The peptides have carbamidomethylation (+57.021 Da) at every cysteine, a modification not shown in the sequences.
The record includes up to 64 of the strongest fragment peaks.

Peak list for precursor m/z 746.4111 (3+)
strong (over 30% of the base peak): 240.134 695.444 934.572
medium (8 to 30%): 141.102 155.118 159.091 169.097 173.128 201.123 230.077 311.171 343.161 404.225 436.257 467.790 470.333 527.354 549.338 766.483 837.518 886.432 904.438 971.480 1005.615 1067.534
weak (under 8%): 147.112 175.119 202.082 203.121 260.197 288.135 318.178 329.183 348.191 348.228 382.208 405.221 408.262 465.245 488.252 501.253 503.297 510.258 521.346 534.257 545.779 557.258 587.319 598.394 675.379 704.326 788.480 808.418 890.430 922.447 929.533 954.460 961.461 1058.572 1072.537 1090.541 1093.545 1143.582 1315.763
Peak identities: 141.102 internal-PA-CO; 147.112 y1; 169.097 internal-PA; 173.128 a2; 201.123 b2; 240.134 internal-PAA; 260.197 y2; 311.171 internal-PAAA; 348.191 b3; 348.228 y7^2; 382.208 internal-PAAAA; 436.257 internal-PAGPL; 465.245 internal-PAAPAG; 467.790 y10^2; 470.333 y4; 488.252 b5-H2O; 527.354 y5; 549.338 internal-PAGPLI; 587.319 b6-H2O; 598.394 y6; 695.444 y7; 766.483 y8; 837.518 y9; 904.438 b9-H2O; 922.447 b9; 934.572 y10; 1005.615 y11; 1072.537 b11-H2O; 1090.541 b11; 1315.763 y15
Call: SLFGTVDTTPAAAAPAAPAGPLIK - 0.99
Mods: none; Monoisotopic mass: 2236.2103 Da; Precursor error: +0.5 ppm; Cleavages seen: 14 of 23; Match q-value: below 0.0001; Protein match: DNA polymerase I (polA, Q6MPP6); Taxon: Bdellovibrio bacteriovorus; Neutral mass: 2236.211 Da

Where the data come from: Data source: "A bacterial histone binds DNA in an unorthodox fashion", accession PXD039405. Sample conditions: organism: Bdellovibrio bacteriovorus; material: cells; extract: whole cell extract; method: Q Exactive, HCD, 120 min gradient. The peptides come from proteins digested with trypsin. Which fragmentation method? HCD.